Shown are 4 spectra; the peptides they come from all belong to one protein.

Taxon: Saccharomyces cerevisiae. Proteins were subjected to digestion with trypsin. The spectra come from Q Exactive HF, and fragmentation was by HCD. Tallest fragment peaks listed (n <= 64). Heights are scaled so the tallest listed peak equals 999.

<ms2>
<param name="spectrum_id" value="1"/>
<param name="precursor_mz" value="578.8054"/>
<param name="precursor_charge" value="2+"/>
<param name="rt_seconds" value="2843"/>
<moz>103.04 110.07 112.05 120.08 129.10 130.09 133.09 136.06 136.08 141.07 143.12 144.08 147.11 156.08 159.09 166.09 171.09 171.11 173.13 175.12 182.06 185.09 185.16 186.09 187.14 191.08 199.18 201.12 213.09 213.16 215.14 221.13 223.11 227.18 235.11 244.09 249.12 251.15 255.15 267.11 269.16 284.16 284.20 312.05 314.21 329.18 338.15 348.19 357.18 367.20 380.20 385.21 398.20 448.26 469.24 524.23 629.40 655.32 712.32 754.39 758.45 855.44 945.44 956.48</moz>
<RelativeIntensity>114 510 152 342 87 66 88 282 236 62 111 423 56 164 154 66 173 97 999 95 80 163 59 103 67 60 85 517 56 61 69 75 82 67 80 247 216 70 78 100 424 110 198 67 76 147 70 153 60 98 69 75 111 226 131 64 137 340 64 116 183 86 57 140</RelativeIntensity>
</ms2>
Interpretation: SLTTVWAEHL, probability 99%
Fragment ions:
ion	m/z
H immonium	110.07
W immonium	159.09
a2	173.13
b2	201.12
y2-H2O	251.15
y2	269.16
b3-H2O	284.16
internal AEH	338.15
y3-H2O	380.20
b4-H2O	385.21
y3	398.20
y4	469.24
internal WAEH	524.23
y5	655.32
y6	754.39
y7	855.44
y8	956.48

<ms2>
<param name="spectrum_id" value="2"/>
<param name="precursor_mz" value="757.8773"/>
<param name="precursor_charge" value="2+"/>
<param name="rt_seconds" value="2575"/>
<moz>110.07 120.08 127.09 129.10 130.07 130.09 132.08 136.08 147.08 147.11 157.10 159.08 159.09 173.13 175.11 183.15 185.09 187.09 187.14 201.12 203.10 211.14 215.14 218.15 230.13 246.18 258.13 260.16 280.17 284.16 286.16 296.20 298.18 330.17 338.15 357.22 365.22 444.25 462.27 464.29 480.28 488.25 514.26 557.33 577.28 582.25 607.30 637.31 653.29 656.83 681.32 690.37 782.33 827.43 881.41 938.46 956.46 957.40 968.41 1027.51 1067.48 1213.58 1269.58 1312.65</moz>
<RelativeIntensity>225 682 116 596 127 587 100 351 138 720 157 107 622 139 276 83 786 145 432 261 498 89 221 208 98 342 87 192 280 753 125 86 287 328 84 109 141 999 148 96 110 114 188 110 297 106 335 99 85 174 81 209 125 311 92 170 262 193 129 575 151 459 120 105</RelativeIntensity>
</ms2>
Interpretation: TTVWAEHLSDEVK, probability 99%
Fragment ions:
ion	m/z
H immonium	110.07
y1-H2O	129.10
y1-NH3	130.09
y1	147.11
W immonium	159.09
internal TV-CO	173.13
a2	175.11
b2-H2O	185.09
internal TV	201.12
b2	203.10
internal WA-CO	230.13
y2	246.18
internal WA	258.13
b3-H2O	284.16
internal VW	286.16
internal AEH	338.15
y3-H2O	357.22
b4	488.25
y9^2	514.26
y5	577.28
y10^2	607.30
y11^2	656.83
y6	690.37
y7	827.43
y8	956.46
y9	1027.51
y10	1213.58
b11	1269.58
y11	1312.65

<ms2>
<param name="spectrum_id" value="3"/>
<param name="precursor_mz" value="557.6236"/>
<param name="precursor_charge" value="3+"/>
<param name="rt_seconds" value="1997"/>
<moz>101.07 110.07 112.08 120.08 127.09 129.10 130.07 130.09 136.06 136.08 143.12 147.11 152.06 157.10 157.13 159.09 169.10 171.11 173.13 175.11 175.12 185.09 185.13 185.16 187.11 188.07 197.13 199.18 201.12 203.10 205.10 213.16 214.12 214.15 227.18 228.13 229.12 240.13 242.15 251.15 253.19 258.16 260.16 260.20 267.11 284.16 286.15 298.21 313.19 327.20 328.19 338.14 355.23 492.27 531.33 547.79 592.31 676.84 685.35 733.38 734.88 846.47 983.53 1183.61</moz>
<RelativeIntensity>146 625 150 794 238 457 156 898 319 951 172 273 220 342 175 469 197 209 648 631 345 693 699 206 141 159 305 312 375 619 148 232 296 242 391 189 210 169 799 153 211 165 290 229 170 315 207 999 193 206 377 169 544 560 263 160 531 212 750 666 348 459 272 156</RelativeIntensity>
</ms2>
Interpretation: TTVWAEHLSDEVKR, probability 99%
Fragment ions:
ion	m/z
H immonium	110.07
W immonium	159.09
a2	175.11
y1	175.12
b2-H2O	185.09
b2	203.10
b3-H2O	284.16
internal AEH	338.14
y8^2	492.27
y4	531.33
y9-H2O^2	547.79
y10^2	592.31
y11-NH3^2	676.84
y11^2	685.35
y6	733.38
y12^2	734.88
y7	846.47
y8	983.53
y10	1183.61

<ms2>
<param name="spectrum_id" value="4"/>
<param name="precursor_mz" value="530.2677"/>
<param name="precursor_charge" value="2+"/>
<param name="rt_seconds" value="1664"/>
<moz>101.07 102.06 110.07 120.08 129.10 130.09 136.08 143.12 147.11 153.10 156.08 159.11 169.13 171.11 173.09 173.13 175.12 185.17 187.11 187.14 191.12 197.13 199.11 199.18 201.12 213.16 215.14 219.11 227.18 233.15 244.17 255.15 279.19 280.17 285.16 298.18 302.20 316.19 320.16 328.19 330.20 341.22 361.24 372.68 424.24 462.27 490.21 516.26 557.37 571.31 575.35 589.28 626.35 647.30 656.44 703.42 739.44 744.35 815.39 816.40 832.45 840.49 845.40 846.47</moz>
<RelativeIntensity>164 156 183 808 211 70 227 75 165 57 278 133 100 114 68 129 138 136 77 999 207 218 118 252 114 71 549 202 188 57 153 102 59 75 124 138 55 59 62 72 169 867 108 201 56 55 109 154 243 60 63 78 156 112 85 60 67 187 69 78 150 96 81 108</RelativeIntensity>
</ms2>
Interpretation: TITPMGGFVH, probability 99%
Fragment ions:
ion	m/z
H immonium	110.07
F immonium	120.08
y1	156.08
a2	187.14
b2-H2O	197.13
b2	215.14
y2	255.15
b3-H2O	298.18
b3	316.19
y7^2	372.68
internal PMGGF	490.21
y5	516.26
internal PMGGFV	589.28
y6	647.30
y7	744.35
y8	845.40

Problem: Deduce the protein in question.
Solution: Large ribosomal subunit protein uL3 (RPL3, P14126).

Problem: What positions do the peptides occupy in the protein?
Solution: SLTTVWAEHL (101-110), TTVWAEHLSDEVK (103-115), TTVWAEHLSDEVKR (103-116), TITPMGGFVH (304-313).

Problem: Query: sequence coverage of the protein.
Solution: Of 387 residues, they cover 26 (7%).